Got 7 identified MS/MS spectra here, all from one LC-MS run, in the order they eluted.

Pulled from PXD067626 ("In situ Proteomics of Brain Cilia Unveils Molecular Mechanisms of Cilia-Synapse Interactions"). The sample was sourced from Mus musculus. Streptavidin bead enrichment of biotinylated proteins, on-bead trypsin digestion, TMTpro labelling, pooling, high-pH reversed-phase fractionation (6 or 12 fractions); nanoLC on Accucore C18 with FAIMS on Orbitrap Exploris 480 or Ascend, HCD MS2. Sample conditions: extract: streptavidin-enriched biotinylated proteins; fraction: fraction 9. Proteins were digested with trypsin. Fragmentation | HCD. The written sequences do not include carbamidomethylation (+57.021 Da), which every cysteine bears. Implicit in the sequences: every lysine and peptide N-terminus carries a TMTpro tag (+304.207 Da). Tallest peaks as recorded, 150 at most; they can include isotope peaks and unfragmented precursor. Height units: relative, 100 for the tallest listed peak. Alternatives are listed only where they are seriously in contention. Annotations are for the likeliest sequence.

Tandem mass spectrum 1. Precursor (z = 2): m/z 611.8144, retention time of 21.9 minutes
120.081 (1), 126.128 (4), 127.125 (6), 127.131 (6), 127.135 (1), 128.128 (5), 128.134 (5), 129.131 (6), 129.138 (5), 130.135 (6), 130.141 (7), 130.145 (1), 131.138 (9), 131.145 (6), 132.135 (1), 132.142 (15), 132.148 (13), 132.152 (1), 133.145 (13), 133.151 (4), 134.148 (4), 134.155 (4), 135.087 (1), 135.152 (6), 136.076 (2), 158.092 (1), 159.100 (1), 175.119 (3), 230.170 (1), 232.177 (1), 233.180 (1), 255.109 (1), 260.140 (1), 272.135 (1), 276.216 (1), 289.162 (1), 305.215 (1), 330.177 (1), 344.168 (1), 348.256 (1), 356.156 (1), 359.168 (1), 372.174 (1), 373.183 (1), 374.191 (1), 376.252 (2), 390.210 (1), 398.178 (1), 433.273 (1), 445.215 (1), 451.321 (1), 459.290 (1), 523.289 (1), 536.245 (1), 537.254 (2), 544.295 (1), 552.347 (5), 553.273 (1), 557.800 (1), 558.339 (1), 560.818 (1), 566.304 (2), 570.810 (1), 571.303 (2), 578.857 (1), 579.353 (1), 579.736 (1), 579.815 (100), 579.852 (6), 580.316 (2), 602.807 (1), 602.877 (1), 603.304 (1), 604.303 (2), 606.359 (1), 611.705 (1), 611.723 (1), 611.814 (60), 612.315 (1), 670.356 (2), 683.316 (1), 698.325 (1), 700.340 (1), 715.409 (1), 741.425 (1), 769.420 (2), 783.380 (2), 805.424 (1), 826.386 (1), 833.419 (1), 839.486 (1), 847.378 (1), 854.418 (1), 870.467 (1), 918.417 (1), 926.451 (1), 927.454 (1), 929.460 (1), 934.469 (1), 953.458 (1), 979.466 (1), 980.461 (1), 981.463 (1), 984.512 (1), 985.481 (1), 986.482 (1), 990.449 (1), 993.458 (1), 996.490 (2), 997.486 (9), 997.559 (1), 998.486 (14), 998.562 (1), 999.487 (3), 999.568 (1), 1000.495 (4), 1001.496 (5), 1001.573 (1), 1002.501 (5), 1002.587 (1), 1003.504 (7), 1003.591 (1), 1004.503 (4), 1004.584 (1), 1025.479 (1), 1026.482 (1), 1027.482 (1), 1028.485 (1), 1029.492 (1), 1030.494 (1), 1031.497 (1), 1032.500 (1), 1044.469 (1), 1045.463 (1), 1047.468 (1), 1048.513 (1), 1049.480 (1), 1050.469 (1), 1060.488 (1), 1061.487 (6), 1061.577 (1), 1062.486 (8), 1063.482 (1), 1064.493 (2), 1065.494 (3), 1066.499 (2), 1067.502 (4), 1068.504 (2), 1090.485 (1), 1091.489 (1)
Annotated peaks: y1 = 175.119 | y2 = 289.162 | y3 = 390.210 | y4 = 553.273 | y5 = 700.340 | y6 = 847.378 | b1 = 376.252 | b2 = 523.289 | b3 = 670.356 | b4 = 833.419 | b5 = 934.469 | b6 = 1048.513 | y1-NH3 = 158.092 | y2-NH3 = 272.135 | y3-NH3 = 373.183 | y4-NH3 = 536.245 | y5-NH3 = 683.316 | y6-CH4SO = 783.380 | b2-CH4SO = 459.290 | b3-CH4SO = 606.359 | b4-CH4SO = 769.420 | b5-CH4SO = 870.467 | b6-CH4SO = 984.512 | b6-H2O = 1030.494 | a1 = 348.256 | a4 = 805.424 | parent-CH4SO^2 = 579.815 | parent-H2O^2 = 602.807 | parent^2 = 611.814 | imm. F = 120.081 | imm. Y = 136.076 | tag ion = 305.215 | reporter ion = 126.128 | reporter ion = 127.125 | reporter ion = 127.131 | reporter ion = 127.135 | reporter ion = 128.128 | reporter ion = 128.134 | reporter ion = 129.131 | reporter ion = 129.138 | reporter ion = 130.135 | reporter ion = 130.141 | reporter ion = 130.145 | reporter ion = 131.138 | reporter ion = 131.145 | reporter ion = 132.135 | reporter ion = 132.142 | reporter ion = 132.148 | reporter ion = 132.152 | reporter ion = 133.145 | reporter ion = 133.151 | reporter ion = 134.148 | reporter ion = 134.155 | reporter ion = 135.152 | parent-CH4SO^2 M+1 = 580.316 | parent-H2O^2 M+1 = 603.304 | parent^2 M+1 = 612.315
Candidate: AM(ox)FYTNR (0.85)
Mods: oxidation on M2; Molecular formula: C48[13C]7H84N12[15N]2O15S; Calculated mass: 1221.6137 Da; Precursor error: +0.5 ppm; Explained intensity: 69%; Cleavages seen: 6 of 6; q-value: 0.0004

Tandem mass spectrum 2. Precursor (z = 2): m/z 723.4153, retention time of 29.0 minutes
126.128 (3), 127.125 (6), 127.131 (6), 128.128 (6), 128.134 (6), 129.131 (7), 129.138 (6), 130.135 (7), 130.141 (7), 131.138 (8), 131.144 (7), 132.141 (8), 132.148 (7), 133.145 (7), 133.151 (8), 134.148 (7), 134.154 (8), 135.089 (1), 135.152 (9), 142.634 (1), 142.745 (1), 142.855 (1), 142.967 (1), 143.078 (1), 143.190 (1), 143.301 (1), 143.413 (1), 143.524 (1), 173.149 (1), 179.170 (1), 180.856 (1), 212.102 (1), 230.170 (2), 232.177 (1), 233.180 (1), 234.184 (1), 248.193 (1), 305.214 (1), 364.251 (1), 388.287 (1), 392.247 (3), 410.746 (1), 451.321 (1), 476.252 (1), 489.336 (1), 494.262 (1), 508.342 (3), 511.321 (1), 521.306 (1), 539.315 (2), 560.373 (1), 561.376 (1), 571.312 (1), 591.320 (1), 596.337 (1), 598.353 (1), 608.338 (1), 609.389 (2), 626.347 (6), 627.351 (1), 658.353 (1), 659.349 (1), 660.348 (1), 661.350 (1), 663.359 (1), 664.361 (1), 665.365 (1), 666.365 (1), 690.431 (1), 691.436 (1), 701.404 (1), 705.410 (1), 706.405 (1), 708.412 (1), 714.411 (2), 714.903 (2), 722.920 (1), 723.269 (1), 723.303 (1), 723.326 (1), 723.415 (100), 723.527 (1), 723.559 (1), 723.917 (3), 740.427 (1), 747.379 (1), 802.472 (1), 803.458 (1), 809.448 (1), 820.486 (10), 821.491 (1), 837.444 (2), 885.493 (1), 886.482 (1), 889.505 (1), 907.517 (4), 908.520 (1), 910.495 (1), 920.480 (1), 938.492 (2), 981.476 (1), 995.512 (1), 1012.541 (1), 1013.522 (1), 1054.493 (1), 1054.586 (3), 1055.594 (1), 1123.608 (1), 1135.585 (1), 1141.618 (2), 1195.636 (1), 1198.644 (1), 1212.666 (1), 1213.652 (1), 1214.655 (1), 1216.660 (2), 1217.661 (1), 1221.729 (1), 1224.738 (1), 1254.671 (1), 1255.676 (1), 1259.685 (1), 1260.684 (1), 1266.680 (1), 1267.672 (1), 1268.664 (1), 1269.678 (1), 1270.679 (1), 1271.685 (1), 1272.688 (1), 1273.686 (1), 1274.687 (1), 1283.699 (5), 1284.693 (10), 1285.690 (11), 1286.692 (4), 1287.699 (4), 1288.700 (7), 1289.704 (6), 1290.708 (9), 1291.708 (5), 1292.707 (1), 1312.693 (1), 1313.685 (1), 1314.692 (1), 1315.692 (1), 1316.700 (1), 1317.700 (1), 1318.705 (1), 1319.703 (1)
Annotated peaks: y1 = 451.321 | y2 = 508.342 | y3 = 609.389 | y5 = 820.486 | y5^2 = 410.746 | y6 = 907.517 | y7 = 1054.586 | b1 = 392.247 | b2 = 539.315 | b3 = 626.347 | b5 = 837.444 | b6 = 938.492 | b7 = 995.512 | y4-NH3 = 706.405 | y5-H2O = 802.472 | y5-NH3 = 803.458 | y6-H2O = 889.505 | b2-H2O = 521.306 | b3-H2O = 608.338 | b6-H2O = 920.480 | a1 = 364.251 | a2 = 511.321 | a3 = 598.353 | a5 = 809.448 | a6 = 910.495 | parent-H2O^2 = 714.411 | parent-NH3^2 = 714.903 | parent^2 = 723.415 | tag ion = 305.214 | reporter ion = 126.128 | reporter ion = 127.125 | reporter ion = 127.131 | reporter ion = 128.128 | reporter ion = 128.134 | reporter ion = 129.131 | reporter ion = 129.138 | reporter ion = 130.135 | reporter ion = 130.141 | reporter ion = 131.138 | reporter ion = 131.144 | reporter ion = 132.141 | reporter ion = 132.148 | reporter ion = 133.145 | reporter ion = 133.151 | reporter ion = 134.148 | reporter ion = 134.154 | reporter ion = 135.152 | b3 M+1 = 627.351 | parent^2 M+1 = 723.917 | y5 M+1 = 821.491 | y6 M+1 = 908.520 | y7 M+1 = 1055.594
Candidate: SFSPNTGK (0.99)
Mods: only the fixed ones; Molecular formula: C52[13C]14H106N12[15N]4O19; Calculated mass: 1444.8171 Da; Precursor error: -0.7 ppm; Explained intensity: 74%; Cleavages seen: 6 of 7; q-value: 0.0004

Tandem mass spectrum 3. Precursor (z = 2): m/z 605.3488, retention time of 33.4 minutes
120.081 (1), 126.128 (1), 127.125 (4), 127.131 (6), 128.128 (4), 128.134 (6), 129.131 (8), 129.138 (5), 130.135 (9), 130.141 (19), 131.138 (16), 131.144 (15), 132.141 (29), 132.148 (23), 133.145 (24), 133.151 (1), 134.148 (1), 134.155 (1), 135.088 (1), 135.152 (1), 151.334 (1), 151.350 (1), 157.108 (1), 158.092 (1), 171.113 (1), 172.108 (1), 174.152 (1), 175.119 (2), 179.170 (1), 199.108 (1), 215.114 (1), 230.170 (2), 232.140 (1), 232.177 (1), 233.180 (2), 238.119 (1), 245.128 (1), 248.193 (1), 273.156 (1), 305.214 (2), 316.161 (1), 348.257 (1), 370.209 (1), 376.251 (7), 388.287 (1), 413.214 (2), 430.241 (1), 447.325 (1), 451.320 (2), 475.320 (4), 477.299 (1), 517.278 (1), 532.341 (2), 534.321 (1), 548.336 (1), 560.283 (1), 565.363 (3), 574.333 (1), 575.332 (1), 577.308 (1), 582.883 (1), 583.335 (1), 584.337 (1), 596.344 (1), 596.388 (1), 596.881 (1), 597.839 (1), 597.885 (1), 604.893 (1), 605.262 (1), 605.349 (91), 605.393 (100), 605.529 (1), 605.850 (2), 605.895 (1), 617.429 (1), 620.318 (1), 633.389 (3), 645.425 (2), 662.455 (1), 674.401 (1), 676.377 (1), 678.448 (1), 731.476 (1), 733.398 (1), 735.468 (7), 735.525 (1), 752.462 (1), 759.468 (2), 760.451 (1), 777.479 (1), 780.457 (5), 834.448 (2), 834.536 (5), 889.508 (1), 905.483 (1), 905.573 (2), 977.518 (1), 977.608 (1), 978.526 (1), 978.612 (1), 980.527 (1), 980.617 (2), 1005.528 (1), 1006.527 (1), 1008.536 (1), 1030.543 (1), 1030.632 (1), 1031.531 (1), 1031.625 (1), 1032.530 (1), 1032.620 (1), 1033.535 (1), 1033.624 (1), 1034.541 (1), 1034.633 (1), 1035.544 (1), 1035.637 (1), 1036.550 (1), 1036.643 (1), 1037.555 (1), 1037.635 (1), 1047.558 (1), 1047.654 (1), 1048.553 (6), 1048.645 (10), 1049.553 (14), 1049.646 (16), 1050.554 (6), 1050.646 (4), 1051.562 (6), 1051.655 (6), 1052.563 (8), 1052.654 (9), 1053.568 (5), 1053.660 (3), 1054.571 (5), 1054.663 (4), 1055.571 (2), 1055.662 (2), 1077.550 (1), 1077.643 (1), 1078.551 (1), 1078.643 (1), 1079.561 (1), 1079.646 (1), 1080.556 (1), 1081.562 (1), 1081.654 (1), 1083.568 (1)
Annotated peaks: y1 = 175.119 | y2 = 232.140 | y4 = 430.241 | y5 = 577.308 | y6 = 676.377 | y7 = 733.398 | y8 = 834.448 | b1 = 376.251 | b2 = 477.299 | b3 = 534.321 | b4 = 633.389 | b5 = 780.457 | y1-H2O = 157.108 | y1-NH3 = 158.092 | y2-NH3 = 215.114 | y3-NH3 = 316.161 | y4-NH3 = 413.214 | y5-NH3 = 560.283 | a1 = 348.257 | a4 = 605.393 | a5 = 752.462 | parent-H2O^2 = 596.344 | parent^2 = 605.349 | imm. F = 120.081 | tag ion = 305.214 | reporter ion = 126.128 | reporter ion = 127.125 | reporter ion = 127.131 | reporter ion = 128.128 | reporter ion = 128.134 | reporter ion = 129.131 | reporter ion = 129.138 | reporter ion = 130.135 | reporter ion = 130.141 | reporter ion = 131.138 | reporter ion = 131.144 | reporter ion = 132.141 | reporter ion = 132.148 | reporter ion = 133.145 | reporter ion = 133.151 | reporter ion = 134.148 | reporter ion = 134.155 | reporter ion = 135.152 | parent^2 M+1 = 605.850
Candidate: ATGVFPTGR (0.99)
Mods: only the fixed ones; Molecular formula: C48[13C]7H89N13[15N]2O15; Calculated mass: 1208.6838 Da; Precursor error: -0.6 ppm; Explained intensity: 69%; Cleavages seen: 7 of 8; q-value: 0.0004

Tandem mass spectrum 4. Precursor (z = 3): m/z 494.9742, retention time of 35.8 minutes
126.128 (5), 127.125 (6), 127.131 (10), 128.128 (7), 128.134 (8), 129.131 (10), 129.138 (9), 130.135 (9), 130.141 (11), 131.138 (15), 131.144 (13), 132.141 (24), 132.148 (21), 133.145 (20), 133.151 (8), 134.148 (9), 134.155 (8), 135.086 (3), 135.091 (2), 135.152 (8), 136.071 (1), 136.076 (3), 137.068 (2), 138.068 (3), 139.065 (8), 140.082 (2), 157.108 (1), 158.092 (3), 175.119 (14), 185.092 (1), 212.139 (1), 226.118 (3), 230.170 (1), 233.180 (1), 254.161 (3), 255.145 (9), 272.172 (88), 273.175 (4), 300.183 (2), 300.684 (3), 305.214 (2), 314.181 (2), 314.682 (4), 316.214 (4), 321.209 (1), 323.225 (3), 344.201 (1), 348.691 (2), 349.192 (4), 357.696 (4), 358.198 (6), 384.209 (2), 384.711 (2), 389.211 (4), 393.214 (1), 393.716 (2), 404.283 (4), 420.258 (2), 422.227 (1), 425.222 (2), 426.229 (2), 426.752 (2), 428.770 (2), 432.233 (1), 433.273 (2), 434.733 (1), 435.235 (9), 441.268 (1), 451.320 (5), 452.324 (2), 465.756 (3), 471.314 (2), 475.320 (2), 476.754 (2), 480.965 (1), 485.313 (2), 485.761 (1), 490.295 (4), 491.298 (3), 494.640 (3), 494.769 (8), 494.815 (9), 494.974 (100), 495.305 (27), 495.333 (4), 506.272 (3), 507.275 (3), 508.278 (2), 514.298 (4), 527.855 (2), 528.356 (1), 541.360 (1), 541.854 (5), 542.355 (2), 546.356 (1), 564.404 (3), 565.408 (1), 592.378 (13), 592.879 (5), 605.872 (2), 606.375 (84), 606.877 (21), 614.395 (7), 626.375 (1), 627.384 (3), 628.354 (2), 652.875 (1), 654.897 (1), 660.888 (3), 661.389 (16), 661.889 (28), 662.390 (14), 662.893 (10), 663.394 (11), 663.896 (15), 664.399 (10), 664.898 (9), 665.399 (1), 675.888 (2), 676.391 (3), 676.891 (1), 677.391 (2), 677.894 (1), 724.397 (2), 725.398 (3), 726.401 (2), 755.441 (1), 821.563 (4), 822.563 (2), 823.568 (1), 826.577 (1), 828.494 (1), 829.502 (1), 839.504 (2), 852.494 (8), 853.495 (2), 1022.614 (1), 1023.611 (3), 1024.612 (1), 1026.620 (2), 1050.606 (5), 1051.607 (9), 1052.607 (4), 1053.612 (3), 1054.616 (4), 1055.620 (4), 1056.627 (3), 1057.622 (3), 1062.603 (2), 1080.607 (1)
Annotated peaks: y1 = 175.119 | y2 = 272.172 | y4 = 514.298 | y5 = 627.384 | y6 = 755.441 | y7 = 852.494 | y7^2 = 426.752 | b1 = 404.283 | b2 = 475.320 | b3^2 = 316.214 | b5^2 = 428.770 | b6^2 = 485.313 | b7^2 = 541.854 | b8^2 = 606.375 | b9^2 = 654.897 | y1-H2O = 157.108 | y1-NH3 = 158.092 | y2-H2O = 254.161 | y2-NH3 = 255.145 | y9-NH3 = 1062.603 | b3-NH3 = 614.395 | b5-NH3 = 839.504 | b5-NH3^2 = 420.258 | parent^3 = 494.974 | PQ internal = 226.118 | RPQI internal = 495.305 | tag ion = 305.214 | reporter ion = 126.128 | reporter ion = 127.125 | reporter ion = 127.131 | reporter ion = 128.128 | reporter ion = 128.134 | reporter ion = 129.131 | reporter ion = 129.138 | reporter ion = 130.135 | reporter ion = 130.141 | reporter ion = 131.138 | reporter ion = 131.144 | reporter ion = 132.141 | reporter ion = 132.148 | reporter ion = 133.145 | reporter ion = 133.151 | reporter ion = 134.148 | reporter ion = 134.155 | reporter ion = 135.152 | y2 M+1 = 273.175 | b7^2 M+1 = 542.355 | b8^2 M+1 = 606.877 | y7 M+1 = 853.495
Candidate: VARPQILEPR (0.99)
Mods: only the fixed ones; Molecular formula: C60[13C]7H116N18[15N]2O17; Calculated mass: 1481.9003 Da; Precursor error: +0.3 ppm; Explained intensity: 63%; Cleavages seen: 9 of 9; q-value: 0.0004

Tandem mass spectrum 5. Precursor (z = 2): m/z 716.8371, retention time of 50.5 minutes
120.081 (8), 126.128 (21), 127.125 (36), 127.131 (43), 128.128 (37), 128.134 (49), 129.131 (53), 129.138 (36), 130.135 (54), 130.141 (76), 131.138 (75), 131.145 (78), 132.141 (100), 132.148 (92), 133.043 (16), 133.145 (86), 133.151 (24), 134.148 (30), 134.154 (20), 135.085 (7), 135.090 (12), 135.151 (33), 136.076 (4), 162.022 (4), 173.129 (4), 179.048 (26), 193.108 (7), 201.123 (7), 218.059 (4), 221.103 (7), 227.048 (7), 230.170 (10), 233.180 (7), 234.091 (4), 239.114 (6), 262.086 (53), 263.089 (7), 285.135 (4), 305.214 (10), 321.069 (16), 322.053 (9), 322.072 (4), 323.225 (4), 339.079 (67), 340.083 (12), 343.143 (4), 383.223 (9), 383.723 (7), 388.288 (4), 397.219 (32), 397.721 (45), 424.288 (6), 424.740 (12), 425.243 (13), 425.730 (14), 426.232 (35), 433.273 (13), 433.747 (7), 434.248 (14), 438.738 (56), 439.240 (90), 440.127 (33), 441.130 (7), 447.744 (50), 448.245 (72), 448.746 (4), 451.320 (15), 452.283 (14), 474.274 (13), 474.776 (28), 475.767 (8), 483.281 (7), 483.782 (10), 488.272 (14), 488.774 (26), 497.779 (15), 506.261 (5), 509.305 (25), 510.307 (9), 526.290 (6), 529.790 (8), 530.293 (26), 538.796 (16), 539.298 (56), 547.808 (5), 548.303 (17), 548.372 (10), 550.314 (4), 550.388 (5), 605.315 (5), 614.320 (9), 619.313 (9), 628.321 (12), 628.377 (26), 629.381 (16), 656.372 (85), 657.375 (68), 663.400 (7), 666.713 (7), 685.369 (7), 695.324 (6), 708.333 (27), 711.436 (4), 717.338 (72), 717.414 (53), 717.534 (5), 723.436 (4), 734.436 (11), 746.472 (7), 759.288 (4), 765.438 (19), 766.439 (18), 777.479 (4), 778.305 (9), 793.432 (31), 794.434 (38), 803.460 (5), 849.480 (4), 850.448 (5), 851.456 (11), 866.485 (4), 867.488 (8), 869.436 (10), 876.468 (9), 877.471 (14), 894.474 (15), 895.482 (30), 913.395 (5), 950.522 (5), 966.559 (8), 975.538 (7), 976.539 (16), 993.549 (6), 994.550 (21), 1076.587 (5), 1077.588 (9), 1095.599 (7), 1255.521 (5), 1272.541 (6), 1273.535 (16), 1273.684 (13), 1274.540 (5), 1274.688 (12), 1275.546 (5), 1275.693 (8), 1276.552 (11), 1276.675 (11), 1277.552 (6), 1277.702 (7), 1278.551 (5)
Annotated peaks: y1 = 179.048 | y2 = 339.079 | y3 = 440.127 | b1 = 452.283 | b2 = 509.305 | b3 = 656.372 | b4 = 793.432 | b4^2 = 397.219 | b5 = 894.474 | b5^2 = 447.744 | b6 = 993.549 | y2-H2O = 321.069 | y6-H2O = 759.288 | b5-H2O = 876.468 | b5-H2O^2 = 438.738 | b6-H2O = 975.538 | b6-H2O^2 = 488.272 | b7-H2O = 1076.587 | b7-H2O^2 = 538.796 | a1 = 424.288 | a3 = 628.377 | a4 = 765.438 | a5 = 866.485 | imm. F = 120.081 | imm. C(cam) = 133.043 | tag ion = 305.214 | reporter ion = 126.128 | reporter ion = 127.125 | reporter ion = 127.131 | reporter ion = 128.128 | reporter ion = 128.134 | reporter ion = 129.131 | reporter ion = 129.138 | reporter ion = 130.135 | reporter ion = 130.141 | reporter ion = 131.138 | reporter ion = 131.145 | reporter ion = 132.141 | reporter ion = 132.148 | reporter ion = 133.145 | reporter ion = 133.151 | reporter ion = 134.148 | reporter ion = 134.154 | reporter ion = 135.151 | y2-H2O M+1 = 322.072 | y2 M+1 = 340.083 | y3 M+1 = 441.130 | b2 M+1 = 510.307 | a3 M+1 = 629.381 | b3 M+1 = 657.375 | a4 M+1 = 766.439
Candidate: FGFHTVTCC (0.99)
Mods: only the fixed ones; Molecular formula: C57[13C]7H94N14[15N]2O17S2; Calculated mass: 1431.6600 Da; Precursor error: -0.2 ppm; Explained intensity: 56%; Cleavages seen: 8 of 8; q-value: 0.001

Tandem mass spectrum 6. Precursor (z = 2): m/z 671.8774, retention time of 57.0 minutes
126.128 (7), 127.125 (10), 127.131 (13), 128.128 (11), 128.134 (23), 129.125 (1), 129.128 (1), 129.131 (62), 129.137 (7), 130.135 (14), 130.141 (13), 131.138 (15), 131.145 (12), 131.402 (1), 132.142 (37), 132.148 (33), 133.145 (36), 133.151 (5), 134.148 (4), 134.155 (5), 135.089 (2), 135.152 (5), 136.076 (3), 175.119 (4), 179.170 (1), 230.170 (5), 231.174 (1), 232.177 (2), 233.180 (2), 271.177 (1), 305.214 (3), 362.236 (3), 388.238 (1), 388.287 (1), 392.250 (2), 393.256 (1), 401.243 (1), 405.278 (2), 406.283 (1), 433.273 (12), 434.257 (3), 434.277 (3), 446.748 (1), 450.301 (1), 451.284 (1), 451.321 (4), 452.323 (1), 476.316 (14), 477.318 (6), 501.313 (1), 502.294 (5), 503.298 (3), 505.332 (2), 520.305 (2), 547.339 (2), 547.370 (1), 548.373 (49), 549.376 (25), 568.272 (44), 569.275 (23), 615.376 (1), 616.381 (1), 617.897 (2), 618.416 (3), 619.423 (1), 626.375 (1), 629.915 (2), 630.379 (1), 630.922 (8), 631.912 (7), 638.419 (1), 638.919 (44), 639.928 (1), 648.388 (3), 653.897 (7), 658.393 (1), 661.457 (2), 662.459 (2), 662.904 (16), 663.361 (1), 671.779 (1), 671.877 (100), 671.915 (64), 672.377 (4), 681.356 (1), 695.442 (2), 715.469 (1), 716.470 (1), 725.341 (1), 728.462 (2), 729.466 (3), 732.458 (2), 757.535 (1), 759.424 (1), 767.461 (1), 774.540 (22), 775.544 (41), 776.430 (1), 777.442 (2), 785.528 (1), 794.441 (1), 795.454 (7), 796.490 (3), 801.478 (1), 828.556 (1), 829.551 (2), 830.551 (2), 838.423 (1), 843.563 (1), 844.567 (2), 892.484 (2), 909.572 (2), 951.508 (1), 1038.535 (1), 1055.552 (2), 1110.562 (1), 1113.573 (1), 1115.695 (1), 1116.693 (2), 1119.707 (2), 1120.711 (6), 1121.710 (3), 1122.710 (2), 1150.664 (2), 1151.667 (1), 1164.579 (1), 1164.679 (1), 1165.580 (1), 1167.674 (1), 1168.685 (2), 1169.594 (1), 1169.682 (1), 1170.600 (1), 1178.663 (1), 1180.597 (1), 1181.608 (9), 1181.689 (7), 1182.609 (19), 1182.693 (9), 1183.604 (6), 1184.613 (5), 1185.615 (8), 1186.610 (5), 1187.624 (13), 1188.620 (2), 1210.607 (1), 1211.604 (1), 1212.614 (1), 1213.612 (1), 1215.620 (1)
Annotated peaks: y1 = 175.119 | y5 = 725.341 | y6 = 838.423 | y7 = 951.508 | b1 = 392.250 | b2 = 505.332 | b3 = 618.416 | b4 = 732.458 | b5 = 892.484 | b6 = 1055.552 | y2-NH3 = 271.177 | b6-NH3 = 1038.535 | parent-NH3^2 = 663.361 | parent^2 = 671.877 | imm. Y = 136.076 | tag ion = 305.214 | reporter ion = 126.128 | reporter ion = 127.125 | reporter ion = 127.131 | reporter ion = 128.128 | reporter ion = 128.134 | reporter ion = 129.125 | reporter ion = 129.128 | reporter ion = 129.131 | reporter ion = 129.137 | reporter ion = 130.135 | reporter ion = 130.141 | reporter ion = 131.138 | reporter ion = 131.145 | reporter ion = 132.142 | reporter ion = 132.148 | reporter ion = 133.145 | reporter ion = 133.151 | reporter ion = 134.148 | reporter ion = 134.155 | reporter ion = 135.152 | b1 M+1 = 393.256 | b3 M+1 = 619.423 | parent^2 M+1 = 672.377
Candidate: SLINCYIR (0.85)
Mods: only the fixed ones; Molecular formula: C53[13C]7H100N14[15N]2O16S; Calculated mass: 1341.7399 Da; Precursor error: +0.2 ppm; Explained intensity: 42%; Cleavages seen: 7 of 7; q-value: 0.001

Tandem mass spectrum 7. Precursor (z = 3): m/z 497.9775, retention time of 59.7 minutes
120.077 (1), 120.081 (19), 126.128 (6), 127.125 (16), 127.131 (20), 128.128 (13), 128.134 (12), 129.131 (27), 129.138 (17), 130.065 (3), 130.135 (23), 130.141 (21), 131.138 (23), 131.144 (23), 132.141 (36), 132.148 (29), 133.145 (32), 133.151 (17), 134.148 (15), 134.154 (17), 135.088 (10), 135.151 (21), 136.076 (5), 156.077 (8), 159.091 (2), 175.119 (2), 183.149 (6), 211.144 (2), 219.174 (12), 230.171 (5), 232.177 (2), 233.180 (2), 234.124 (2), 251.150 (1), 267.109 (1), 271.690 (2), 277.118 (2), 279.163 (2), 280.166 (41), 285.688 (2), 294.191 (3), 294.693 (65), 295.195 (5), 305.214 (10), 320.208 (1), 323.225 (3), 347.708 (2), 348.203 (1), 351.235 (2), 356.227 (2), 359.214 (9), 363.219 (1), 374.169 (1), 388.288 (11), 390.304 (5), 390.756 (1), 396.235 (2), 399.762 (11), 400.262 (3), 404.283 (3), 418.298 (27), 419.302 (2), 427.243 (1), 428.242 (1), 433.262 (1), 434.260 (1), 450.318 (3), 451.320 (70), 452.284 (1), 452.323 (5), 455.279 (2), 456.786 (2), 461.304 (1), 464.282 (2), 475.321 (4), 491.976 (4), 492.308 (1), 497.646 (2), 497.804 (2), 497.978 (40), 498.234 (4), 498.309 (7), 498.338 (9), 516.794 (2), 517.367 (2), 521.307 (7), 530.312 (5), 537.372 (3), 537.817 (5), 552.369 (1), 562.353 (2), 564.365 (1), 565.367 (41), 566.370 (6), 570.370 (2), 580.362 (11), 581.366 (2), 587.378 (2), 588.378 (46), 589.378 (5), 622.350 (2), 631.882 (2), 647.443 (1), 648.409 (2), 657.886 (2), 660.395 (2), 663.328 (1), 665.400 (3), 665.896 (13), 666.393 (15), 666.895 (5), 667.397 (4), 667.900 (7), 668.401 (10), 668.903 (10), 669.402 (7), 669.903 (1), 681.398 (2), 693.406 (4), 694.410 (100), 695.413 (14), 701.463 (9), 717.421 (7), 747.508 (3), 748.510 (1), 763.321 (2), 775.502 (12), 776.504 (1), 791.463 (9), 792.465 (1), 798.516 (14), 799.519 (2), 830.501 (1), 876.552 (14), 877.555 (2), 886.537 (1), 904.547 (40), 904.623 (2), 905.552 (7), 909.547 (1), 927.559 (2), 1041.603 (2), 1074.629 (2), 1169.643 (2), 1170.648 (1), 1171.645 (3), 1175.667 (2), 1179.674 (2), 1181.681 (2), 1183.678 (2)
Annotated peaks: y1 = 451.320 | y2 = 588.378 | y2^2 = 294.693 | y3 = 701.463 | y3^2 = 351.235 | y4 = 798.516 | y4^2 = 399.762 | y5 = 927.559 | y5^2 = 464.282 | y6 = 1074.629 | y6^2 = 537.817 | b1 = 418.298 | b2 = 565.367 | b3 = 694.410 | b4 = 791.463 | b5 = 904.547 | b6 = 1041.603 | b6^2 = 521.307 | y2-H2O = 570.370 | y5-H2O = 909.547 | y5-H2O^2 = 455.279 | b5-H2O = 886.537 | a1 = 390.304 | a2 = 537.372 | a5 = 876.552 | parent-H2O^3 = 491.976 | parent^3 = 497.978 | PL-CO internal = 183.149 | PL internal = 211.144 | LH internal = 251.150 | FE internal = 277.118 | PLH internal = 348.203 | FEP internal = 374.169 | imm. F = 120.081 | tag ion = 305.214 | reporter ion = 126.128 | reporter ion = 127.125 | reporter ion = 127.131 | reporter ion = 128.128 | reporter ion = 128.134 | reporter ion = 129.131 | reporter ion = 129.138 | reporter ion = 130.135 | reporter ion = 130.141 | reporter ion = 131.138 | reporter ion = 131.144 | reporter ion = 132.141 | reporter ion = 132.148 | reporter ion = 133.145 | reporter ion = 133.151 | reporter ion = 134.148 | reporter ion = 134.154 | reporter ion = 135.151 | y2^2 M+1 = 295.195 | y4^2 M+1 = 400.262 | b1 M+1 = 419.302 | y1 M+1 = 452.323 | parent-H2O^3 M+1 = 492.308 | parent^3 M+1 = 498.309 | b2 M+1 = 566.370 | y2 M+1 = 589.378 | b3 M+1 = 695.413 | b4 M+1 = 792.465 | y4 M+1 = 799.519 | a5 M+1 = 877.555 | b5 M+1 = 905.552
Candidate: IFEPLHK (0.99)
Mods: only the fixed ones; Molecular formula: C59[13C]14H116N12[15N]4O16; Calculated mass: 1490.9106 Da; Precursor error: +0.0 ppm; Explained intensity: 75%; Cleavages seen: 6 of 6; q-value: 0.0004